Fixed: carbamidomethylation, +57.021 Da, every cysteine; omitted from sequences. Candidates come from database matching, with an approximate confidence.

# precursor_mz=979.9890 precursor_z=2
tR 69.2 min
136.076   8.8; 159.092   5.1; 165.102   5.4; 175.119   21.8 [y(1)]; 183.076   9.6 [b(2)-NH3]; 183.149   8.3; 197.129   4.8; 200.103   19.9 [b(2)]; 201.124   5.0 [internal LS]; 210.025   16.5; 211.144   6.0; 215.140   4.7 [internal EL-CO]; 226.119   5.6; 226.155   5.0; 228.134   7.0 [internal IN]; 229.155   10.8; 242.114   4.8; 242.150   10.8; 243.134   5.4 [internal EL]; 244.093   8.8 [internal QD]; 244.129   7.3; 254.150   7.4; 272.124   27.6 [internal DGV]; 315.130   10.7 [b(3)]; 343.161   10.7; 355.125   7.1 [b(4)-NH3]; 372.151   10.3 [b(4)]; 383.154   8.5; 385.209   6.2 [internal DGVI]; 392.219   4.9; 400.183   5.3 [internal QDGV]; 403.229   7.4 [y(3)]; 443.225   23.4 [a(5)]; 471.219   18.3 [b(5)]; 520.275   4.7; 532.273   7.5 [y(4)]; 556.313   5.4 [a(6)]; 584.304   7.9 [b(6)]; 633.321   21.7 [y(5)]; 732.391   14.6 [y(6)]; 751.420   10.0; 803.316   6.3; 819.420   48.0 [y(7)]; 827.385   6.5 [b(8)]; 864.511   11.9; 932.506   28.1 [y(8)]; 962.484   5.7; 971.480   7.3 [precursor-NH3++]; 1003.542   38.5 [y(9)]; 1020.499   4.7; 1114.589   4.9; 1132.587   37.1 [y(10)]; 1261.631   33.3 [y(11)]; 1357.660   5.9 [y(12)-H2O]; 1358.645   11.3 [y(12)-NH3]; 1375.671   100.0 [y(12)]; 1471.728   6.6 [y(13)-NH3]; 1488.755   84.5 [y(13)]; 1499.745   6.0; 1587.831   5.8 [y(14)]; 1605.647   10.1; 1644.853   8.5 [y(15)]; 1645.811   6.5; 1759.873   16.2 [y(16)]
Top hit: AQDGVINEEALSVTELDR
Confidence: high
Modified residues: none
Molecular formula: C81H135N23O33
Mass error: +2.1 ppm
Explained intensity: 77%
Observed mass: 1957.963 Da
Order not shown by the fragments: A1-Q2, L16-D17

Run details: Sampled organism(s): Homo sapiens. Recorded for this sample: material: lung tissue; clinical group: lung adenocarcinoma tumor; method: nanoLC-MS/MS, Q Exactive Plus, data-dependent, label-free. The fragments were produced by HCD.